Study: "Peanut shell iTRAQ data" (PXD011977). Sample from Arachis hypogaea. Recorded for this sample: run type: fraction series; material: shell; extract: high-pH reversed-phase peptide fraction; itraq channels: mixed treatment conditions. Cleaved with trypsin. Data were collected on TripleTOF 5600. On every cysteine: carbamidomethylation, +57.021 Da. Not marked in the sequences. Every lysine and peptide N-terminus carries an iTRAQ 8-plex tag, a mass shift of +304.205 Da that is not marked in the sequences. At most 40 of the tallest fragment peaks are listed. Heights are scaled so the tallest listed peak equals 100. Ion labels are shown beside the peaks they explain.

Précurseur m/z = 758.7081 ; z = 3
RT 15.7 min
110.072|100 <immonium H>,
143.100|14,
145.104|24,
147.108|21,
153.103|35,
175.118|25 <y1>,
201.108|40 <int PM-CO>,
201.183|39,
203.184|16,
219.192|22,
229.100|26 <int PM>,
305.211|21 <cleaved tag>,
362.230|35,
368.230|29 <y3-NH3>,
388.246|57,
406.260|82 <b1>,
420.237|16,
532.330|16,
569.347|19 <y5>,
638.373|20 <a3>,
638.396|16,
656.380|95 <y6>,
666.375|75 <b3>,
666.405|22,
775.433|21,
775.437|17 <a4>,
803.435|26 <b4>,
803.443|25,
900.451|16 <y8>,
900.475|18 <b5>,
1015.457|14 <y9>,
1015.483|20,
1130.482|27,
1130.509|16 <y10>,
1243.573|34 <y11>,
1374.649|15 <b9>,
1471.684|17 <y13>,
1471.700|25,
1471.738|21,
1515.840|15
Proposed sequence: TPYHPMIDDEDSPSPIR
Probability: 0.99
Mods: only the fixed ones | Formula: C92[13C]7H152N25[15N]O33S | Calculated monoisotopic mass: 2273.0941 Da | Error: +3.7 ppm | Share of listed intensity explained: 59% | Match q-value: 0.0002 | Measured neutral mass: 2273.102 Da | Order not fixed by the main ion series: P2-Y3, E10-D11, P13-I16